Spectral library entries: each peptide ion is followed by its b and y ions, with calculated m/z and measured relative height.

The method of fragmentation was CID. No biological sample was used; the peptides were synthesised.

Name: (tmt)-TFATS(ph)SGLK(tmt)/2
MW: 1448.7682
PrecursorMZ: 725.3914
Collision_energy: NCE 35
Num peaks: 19
317.21 1 y4^2
331.22 18 b1
376.28 54 y1
451.23 1 y6^2
478.29 21 b2
489.36 15 y2
546.38 22 y3
549.32 38 b3
560.29 8 y8^2
633.41 100 y4
650.37 24 b4
800.41 9 y5
817.37 3 b5
901.46 8 y6
904.40 4 b6
961.42 5 b7
972.50 13 y7
1074.51 25 b8
1119.56 7 y8

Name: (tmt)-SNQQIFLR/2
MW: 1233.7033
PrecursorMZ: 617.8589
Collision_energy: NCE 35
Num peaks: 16
175.12 10 y1
288.20 14 y2
317.20 11 b1
402.74 5 y6^2
431.25 21 b2
435.27 19 y3
459.76 2 y7^2
548.36 11 y4
559.30 15 b3
676.41 13 y5
687.36 77 b4
800.45 91 b5
804.47 16 y6
918.52 25 y7
947.51 100 b6
1060.60 97 b7

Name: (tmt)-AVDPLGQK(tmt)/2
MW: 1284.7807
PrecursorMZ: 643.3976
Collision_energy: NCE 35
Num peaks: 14
301.21 7 b1
376.28 5 y1
400.28 7 b2
504.33 2 y2
515.30 100 b3
561.36 7 y3
612.36 5 b4
674.44 2 y4
725.44 3 b5
771.49 95 y5
782.46 1 b6
886.52 7 y6
910.52 2 b7
985.59 4 y7

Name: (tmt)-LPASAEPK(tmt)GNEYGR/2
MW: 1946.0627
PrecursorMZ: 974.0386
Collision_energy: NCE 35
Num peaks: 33
343.25 30 b1
395.20 6 y3
440.31 2 b2
511.34 5 b3
524.25 2 y4
575.31 8 y8^2
598.38 6 b4
626.89 2 b8^2
638.29 2 y5
639.84 1 y9^2
669.41 7 b5
675.35 2 y10^2
695.31 6 y6
718.87 5 y11^2
754.39 1 y12^2
776.94 3 b11^2
798.46 44 b6
802.92 62 y13^2
858.47 3 b12^2
886.98 10 b13^2
895.51 32 b7
1052.57 1 y7
1149.62 56 y8
1252.77 4 b8
1278.66 8 y9
1309.79 1 b9
1349.70 6 y10
1423.83 2 b10
1436.73 8 y11
1507.77 3 y12
1552.87 8 b11
1604.82 100 y13
1772.96 12 b13

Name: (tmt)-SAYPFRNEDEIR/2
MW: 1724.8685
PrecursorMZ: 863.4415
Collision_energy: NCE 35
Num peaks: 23
288.20 33 y2
317.20 2 b1
388.24 6 b2
417.25 45 y3
532.27 20 y4
533.29 6 b7^2
551.30 14 b3
588.29 2 y9^2
655.32 22 b9^2
661.32 3 y5
669.83 5 y10^2
705.34 5 y11^2
719.84 11 b10^2
775.36 5 y6
776.39 23 b11^2
795.42 3 b5
951.52 3 b6
1065.57 4 b7
1175.58 5 y9
1194.61 24 b8
1309.64 100 b9
1438.68 54 b10
1551.76 18 b11

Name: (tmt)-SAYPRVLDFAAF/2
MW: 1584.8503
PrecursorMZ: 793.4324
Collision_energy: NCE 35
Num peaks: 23
237.12 1 y2
317.20 5 b1
388.24 7 b2
452.27 3 b6^2
508.81 6 b7^2
518.28 4 y9^2
551.30 22 b3
566.32 100 b8^2
635.33 2 y11^2
639.86 25 b9^2
648.36 10 b4
675.37 67 b10^2
710.89 91 b11^2
804.46 1 b5
903.52 2 b6
1016.61 2 b7
1035.56 13 y9
1131.64 4 b8
1198.63 4 y10
1269.66 5 y11
1278.70 2 b9
1349.74 4 b10
1420.78 1 b11

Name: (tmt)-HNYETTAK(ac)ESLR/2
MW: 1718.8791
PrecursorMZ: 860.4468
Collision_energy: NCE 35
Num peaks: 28
288.20 3 y2
367.23 23 b1
373.21 1 y6^2
375.24 18 y3
481.27 23 b2
488.24 4 b6^2
504.28 5 y4
608.81 6 b8^2
620.31 3 y10^2
644.34 26 b3
673.33 8 b9^2
674.38 11 y5
677.34 3 y11^2
716.85 11 b10^2
745.42 32 y6
773.38 59 b4
846.47 16 y7
874.43 9 b5
947.52 72 y8
975.47 13 b6
1046.51 32 b7
1076.56 42 y9
1216.62 20 b8
1239.62 58 y10
1345.66 35 b9
1353.66 100 y11
1432.69 6 b10
1545.77 17 b11

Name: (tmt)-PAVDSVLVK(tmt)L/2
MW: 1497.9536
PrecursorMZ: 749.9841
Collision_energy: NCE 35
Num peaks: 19
398.26 16 b2
444.31 1 y6^2
489.36 24 y2
497.33 17 b3
551.36 1 y8^2
586.88 2 y9^2
588.43 15 y3
612.36 68 b4
684.44 100 b9^2
699.39 13 b5
701.51 21 y4
798.46 14 b6
800.58 7 y5
887.61 56 y6
911.54 17 b7
1002.64 23 y7
1010.61 17 b8
1101.71 8 y8
1172.75 5 y9

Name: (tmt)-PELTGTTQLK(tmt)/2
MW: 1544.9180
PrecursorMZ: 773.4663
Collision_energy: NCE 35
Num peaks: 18
327.22 1 b1
376.28 52 y1
456.27 100 b2
489.36 33 y2
569.35 59 b3
617.42 22 y3
670.40 46 b4
718.47 36 y4
727.42 21 b5
819.51 22 y5
828.47 23 b6
876.54 81 y6
929.51 15 b7
977.58 95 y7
1057.57 36 b8
1090.67 62 y8
1170.66 38 b9
1219.71 8 y9

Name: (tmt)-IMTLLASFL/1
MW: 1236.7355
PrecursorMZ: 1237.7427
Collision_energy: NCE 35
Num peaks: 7
474.29 7 b2
575.34 17 b3
688.43 42 b4
801.51 73 b5
872.55 100 b6
959.58 64 b7
1106.65 21 b8

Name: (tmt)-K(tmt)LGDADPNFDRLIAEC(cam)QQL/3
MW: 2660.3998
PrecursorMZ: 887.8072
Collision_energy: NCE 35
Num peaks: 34
379.27 1 b3^2
388.22 2 y3
436.78 33 b4^2
472.30 3 b5^2
529.82 99 b6^2
548.25 5 y4
578.34 1 b7^2
587.43 3 b1
635.36 3 b8^2
677.29 1 y5
700.51 2 b2
708.90 2 b9^2
748.33 4 y6
757.53 2 b3
766.41 13 b10^2
802.40 16 y13^2
844.46 100 b11^2
859.91 1 y14^2
861.41 2 y7
872.56 6 b4
901.00 6 b12^2
943.60 8 b5
957.55 46 b13^2
993.06 15 b14^2
1057.59 42 b15^2
1058.62 39 b6
1130.60 7 y9
1137.60 7 b16^2
1201.63 28 b17^2
1245.63 3 y10
1265.66 3 b18^2
1531.82 2 b10
1603.79 23 y13
1789.85 2 y15

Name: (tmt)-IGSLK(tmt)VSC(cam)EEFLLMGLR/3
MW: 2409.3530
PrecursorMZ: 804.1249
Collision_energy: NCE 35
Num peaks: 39
288.20 1 y2
343.25 13 b1
345.22 5 y3
400.28 4 b2
476.26 9 y4
479.33 35 b5^2
487.31 8 b3
489.78 2 y8^2
528.86 29 b6^2
554.30 1 y9^2
572.38 29 b7^2
589.35 11 y5
600.39 7 b4
634.31 1 y10^2
652.39 10 b8^2
677.83 1 y11^2
702.43 14 y6
716.92 36 b9^2
727.36 3 y12^2
781.44 44 b10^2
849.50 21 y7
854.97 69 b11^2
905.99 14 y13^2
911.51 68 b12^2
957.65 4 b5
962.53 10 y14^2
968.05 46 b13^2
978.54 17 y8
1006.05 4 y15^2
1033.58 5 b14^2
1034.56 100 y16^2
1056.72 2 b6
1062.09 12 b15^2
1107.59 8 y9
1118.63 24 b16^2
1143.75 3 b7
1267.62 9 y10
1354.65 19 y11
1453.72 10 y12